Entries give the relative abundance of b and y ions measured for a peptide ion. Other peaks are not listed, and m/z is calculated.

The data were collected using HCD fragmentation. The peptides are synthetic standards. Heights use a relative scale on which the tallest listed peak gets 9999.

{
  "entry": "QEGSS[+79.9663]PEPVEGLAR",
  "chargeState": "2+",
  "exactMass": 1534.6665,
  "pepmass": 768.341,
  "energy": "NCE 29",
  "peaks": [[175.1190, 600, "y1"], [246.1561, 800, "y2"], [258.1085, 1000, "b2"], [315.1299, 500, "b3"], [359.2401, 200, "y3"], [371.2163, 600, "y7²⁺"], [416.2616, 1800, "y4"], [484.2640, 600, "y9²⁺"], [545.3042, 1800, "y5"], [644.3726, 500, "y6"], [741.4254, 9999, "y7"], [870.4680, 800, "y8"], [967.5208, 5698, "y9"], [1134.5190, 200, "y10"], [1221.5511, 200, "y11"], [1278.5726, 1100, "y12"]]
}

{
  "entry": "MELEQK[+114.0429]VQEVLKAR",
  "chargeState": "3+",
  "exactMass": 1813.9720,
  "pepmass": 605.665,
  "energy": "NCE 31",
  "peaks": [[175.1190, 1400, "y1"], [246.1561, 700, "y2"], [261.0904, 6098, "b2"], [293.7054, 400, "y5²⁺"], [374.1744, 1100, "b3"], [374.2510, 1300, "y3"], [422.2560, 700, "y7²⁺"], [471.7902, 700, "y8²⁺"], [487.3351, 1700, "y4"], [586.4035, 1200, "y5"], [592.8591, 1899, "y9²⁺"], [656.8884, 3100, "y10²⁺"], [715.4461, 1899, "y6"], [721.4097, 5497, "y11²⁺"], [777.9517, 9999, "y12²⁺"], [842.4730, 4599, "y13²⁺"], [843.5047, 3601, "y7"], [942.5731, 1600, "y8"], [1184.7109, 400, "y9"]]
}

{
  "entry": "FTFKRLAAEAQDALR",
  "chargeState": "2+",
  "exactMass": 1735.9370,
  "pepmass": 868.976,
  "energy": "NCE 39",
  "peaks": [[175.1190, 7900, "y1"], [249.1234, 1800, "b2"], [288.2030, 700, "y2"], [359.2401, 9999, "y3"], [474.2671, 800, "y4"], [524.2867, 500, "b4"], [532.7980, 200, "b9²⁺"], [568.3166, 300, "b10²⁺"], [602.3256, 500, "y5"], [607.3360, 400, "y11²⁺"], [632.3458, 500, "b11²⁺"], [671.3835, 400, "y12²⁺"], [673.3628, 2400, "y6"], [680.3879, 1000, "b5"], [689.8593, 1100, "b12²⁺"], [744.9177, 300, "y13²⁺"], [793.4719, 300, "b6"], [802.4053, 1000, "y7"], [864.5090, 400, "b7"], [873.4424, 2400, "y8"], [935.5461, 300, "b8"], [944.4796, 3501, "y9"], [1057.5636, 3798, "y10"], [1064.5887, 1400, "b9"], [1135.6259, 600, "b10"], [1263.6844, 400, "b11"], [1378.7114, 3000, "b12"], [1449.7485, 400, "b13"], [1562.8325, 200, "b14"]]
}

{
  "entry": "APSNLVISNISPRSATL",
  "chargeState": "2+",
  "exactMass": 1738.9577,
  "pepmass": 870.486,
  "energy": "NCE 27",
  "peaks": [[169.0972, 1000, "b2"], [233.1496, 300, "y2"], [256.1292, 700, "b3"], [370.1721, 1999, "b4"], [483.2562, 4399, "b5"], [582.3246, 4599, "b6"], [644.3726, 4499, "y6"], [675.3804, 100, "b13²⁺"], [695.4086, 2199, "b7"], [718.8964, 200, "b14²⁺"], [731.4046, 5400, "y7"], [754.4150, 700, "b15²⁺"], [782.4407, 400, "b8"], [804.9388, 600, "b16²⁺"], [834.9676, 800, "y16²⁺"], [844.4887, 1600, "y8"], [896.4836, 400, "b9"], [958.5316, 2500, "y9"], [1009.5677, 800, "b10"], [1045.5636, 9398, "y10"], [1096.5997, 600, "b11"], [1158.6477, 9999, "y11"], [1257.7162, 5497, "y12"], [1370.8002, 900, "y13"], [1484.8431, 400, "y14"], [1571.8751, 800, "y15"]]
}

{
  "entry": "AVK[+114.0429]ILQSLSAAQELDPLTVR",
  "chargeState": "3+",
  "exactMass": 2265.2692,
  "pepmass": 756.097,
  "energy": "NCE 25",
  "peaks": [[175.1190, 1300, "y1"], [274.1874, 1100, "y2"], [293.1896, 1899, "y5²⁺"], [375.2350, 1400, "y3"], [413.2507, 1200, "b3"], [526.3348, 1500, "b4"], [527.8164, 1100, "b9²⁺"], [535.7957, 1600, "y9²⁺"], [563.3350, 1100, "b10²⁺"], [571.3142, 800, "y10²⁺"], [585.3719, 9999, "y5"], [598.8535, 1999, "b11²⁺"], [639.4188, 1700, "b5"], [662.8828, 1200, "b12²⁺"], [700.3988, 8500, "y6"], [727.4041, 4899, "b13²⁺"], [750.4069, 2500, "y14²⁺"], [767.4774, 1899, "b6"], [813.4828, 7402, "y7"], [841.4596, 900, "b15²⁺"], [854.5094, 1300, "b7"], [942.5255, 6801, "y8"], [967.5935, 2300, "b8"], [1054.6255, 1200, "b9"], [1070.5841, 5400, "y9"], [1125.6626, 1600, "b10"], [1141.6212, 2400, "y10"], [1196.6997, 2099, "b11"], [1299.6903, 1300, "y12"]]
}

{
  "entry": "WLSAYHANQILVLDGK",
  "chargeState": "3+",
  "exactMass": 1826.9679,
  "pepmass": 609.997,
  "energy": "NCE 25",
  "peaks": [[204.1343, 500, "y2"], [300.1707, 1200, "b2"], [319.1612, 200, "y3"], [432.2453, 400, "y4"], [531.3137, 500, "y5"], [536.2540, 200, "b9²⁺"], [592.7960, 200, "b10²⁺"], [644.3978, 1000, "y6"], [685.8750, 400, "y12²⁺"], [721.3936, 600, "y13²⁺"], [757.4818, 200, "y7"], [764.9095, 9999, "y14²⁺"], [821.4516, 2199, "y15²⁺"], [1070.6205, 200, "y10"]]
}

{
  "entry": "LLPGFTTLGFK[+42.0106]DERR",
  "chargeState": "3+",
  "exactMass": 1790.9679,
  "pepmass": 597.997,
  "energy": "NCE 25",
  "peaks": [[227.1754, 1148, "b2"], [582.3120, 328, "y9²⁺"], [632.8359, 656, "y10²⁺"], [706.3701, 820, "y11²⁺"], [734.8808, 1476, "y12²⁺"], [783.4072, 9999, "y13²⁺"]]
}

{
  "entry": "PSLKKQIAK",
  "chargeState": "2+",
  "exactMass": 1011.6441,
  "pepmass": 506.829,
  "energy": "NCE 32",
  "peaks": [[147.1128, 9999, "y1"], [185.0921, 3200, "b2"], [218.1499, 2300, "y2"], [298.1761, 1200, "b3"], [331.2340, 1000, "y3"], [414.7869, 1100, "y7²⁺"], [433.7766, 1000, "b8²⁺"], [458.3029, 3200, "y8²⁺"], [459.2926, 900, "y4"], [587.3875, 3100, "y5"], [715.4825, 3501, "y6"], [828.5665, 2199, "y7"], [915.5986, 2199, "y8"]]
}

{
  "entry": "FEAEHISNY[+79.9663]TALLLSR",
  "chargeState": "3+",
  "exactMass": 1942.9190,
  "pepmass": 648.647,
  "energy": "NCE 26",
  "peaks": [[175.1190, 500, "y1"], [244.6632, 200, "y4²⁺"], [262.1510, 1800, "y2"], [277.1183, 3000, "b2"], [301.2052, 600, "y5²⁺"], [336.7238, 100, "y6²⁺"], [348.1554, 500, "b3"], [375.2350, 5698, "y3"], [387.2476, 200, "y7²⁺"], [464.7116, 200, "b8²⁺"], [488.3191, 8300, "y4"], [565.7839, 500, "y9²⁺"], [586.2264, 5200, "b9²⁺"], [601.4032, 7900, "y5"], [609.2999, 600, "y10²⁺"], [614.2569, 1200, "b5"], [636.7502, 2900, "b10²⁺"], [672.2688, 2099, "b11²⁺"], [672.4403, 5297, "y6"], [727.3409, 1000, "b6"], [728.8109, 1100, "b12²⁺"], [734.3714, 1000, "y12²⁺"], [773.4880, 3000, "y7"], [785.3529, 200, "b13²⁺"], [798.8927, 500, "y13²⁺"], [814.3730, 700, "b7"], [834.4113, 9999, "y14²⁺"], [898.9326, 2099, "y15²⁺"], [928.4159, 900, "b8"], [1016.5176, 700, "y8"], [1130.5605, 100, "y9"], [1171.4456, 1000, "b9"], [1217.5925, 900, "y10"], [1272.4933, 400, "b10"], [1330.6766, 200, "y11"], [1343.5304, 1700, "b11"], [1456.6144, 500, "b12"]]
}

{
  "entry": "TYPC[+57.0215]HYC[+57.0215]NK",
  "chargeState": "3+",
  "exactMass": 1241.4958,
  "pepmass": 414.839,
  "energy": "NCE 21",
  "peaks": [[265.1183, 800, "b2"], [361.1580, 200, "y5²⁺"], [421.1864, 100, "y3"], [441.1733, 400, "y6²⁺"], [489.6996, 9999, "y7²⁺"], [571.2313, 600, "y8²⁺"], [584.2497, 200, "y4"], [721.3086, 600, "y5"], [881.3393, 200, "y6"]]
}

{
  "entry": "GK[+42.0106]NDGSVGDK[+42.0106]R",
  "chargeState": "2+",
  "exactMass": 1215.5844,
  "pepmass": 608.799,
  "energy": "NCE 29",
  "peaks": [[175.1190, 800, "y1"], [228.1343, 7099, "b2"], [342.1772, 1300, "b3"], [345.2245, 4799, "y2"], [457.2041, 900, "b4"], [460.2514, 800, "y3"], [514.2256, 200, "b5"], [517.2729, 6298, "y4"], [580.2888, 500, "y10²⁺"], [601.2576, 200, "b6"], [616.3413, 3000, "y5"], [700.3260, 200, "b7"], [703.3734, 1800, "y6"], [760.3948, 5297, "y7"], [875.4218, 3701, "y8"], [989.4647, 9999, "y9"]]
}

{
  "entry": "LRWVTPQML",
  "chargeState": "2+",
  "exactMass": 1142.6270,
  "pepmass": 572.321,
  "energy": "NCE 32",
  "peaks": [[132.1019, 1500, "y1"], [263.1424, 2099, "y2"], [270.1924, 500, "b2"], [328.6976, 300, "b5²⁺"], [377.2239, 400, "b6²⁺"], [441.2532, 400, "b7²⁺"], [456.2718, 400, "b3"], [488.2537, 1200, "y4"], [506.7735, 400, "b8²⁺"], [515.7787, 700, "y8²⁺"], [555.3401, 1800, "b4"], [589.3014, 400, "y5"], [656.3879, 7797, "b5"], [881.4992, 9999, "b7"], [1012.5397, 1000, "b8"]]
}

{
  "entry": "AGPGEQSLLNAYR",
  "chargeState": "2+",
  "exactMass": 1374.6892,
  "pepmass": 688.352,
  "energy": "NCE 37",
  "peaks": [[129.0659, 400, "b2"], [175.1190, 2500, "y1"], [226.1186, 400, "b3"], [283.1401, 800, "b4"], [338.1823, 1400, "y2"], [409.2194, 1800, "y3"], [412.1827, 2400, "b5"], [523.2623, 3999, "y4"], [540.2413, 100, "b6"], [624.3226, 2600, "y11²⁺"], [636.3464, 5497, "y5"], [652.8333, 200, "y12²⁺"], [749.4304, 3798, "y6"], [836.4625, 9999, "y7"], [964.5211, 7499, "y8"], [1093.5636, 2700, "y9"], [1150.5851, 6000, "y10"], [1247.6378, 300, "y11"]]
}

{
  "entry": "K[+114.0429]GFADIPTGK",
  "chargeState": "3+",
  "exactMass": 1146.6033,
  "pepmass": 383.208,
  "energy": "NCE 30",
  "peaks": [[147.1128, 1100, "y1"], [201.6210, 3601, "y4²⁺"], [204.1343, 3401, "y2"], [259.6397, 100, "b4²⁺"], [300.1666, 1400, "b2"], [305.1819, 3701, "y3"], [402.2347, 9999, "y4"], [447.2350, 3000, "b3"], [501.2562, 200, "b9²⁺"], [515.3188, 700, "y5"], [518.2722, 1200, "b4"], [630.3457, 700, "y6"], [633.2991, 5800, "b5"], [701.3828, 500, "y7"], [746.3832, 400, "b6"]]
}